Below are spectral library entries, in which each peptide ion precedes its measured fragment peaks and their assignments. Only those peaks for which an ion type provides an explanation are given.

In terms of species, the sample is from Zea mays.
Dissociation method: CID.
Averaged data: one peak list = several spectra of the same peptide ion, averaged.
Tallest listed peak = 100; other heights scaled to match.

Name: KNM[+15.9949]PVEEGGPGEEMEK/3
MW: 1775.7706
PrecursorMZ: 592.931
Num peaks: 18
410.178 81 y7^2
410.672 54 y7^2 isotope
438.691 26 y8^2
451.202 12 b8^2
522.293 17 b5-CH4SO
536.229 30 y4
586.295 72 b5
665.273 27 y5
694.298 20 y13^2
715.334 100 b6
722.290 38 y6
819.346 93 y7
876.361 50 y8
901.391 33 b8
933.384 69 y9
958.417 31 b9
1044.407 9 y10-H2O
1062.437 21 y10
Confidence: 0.99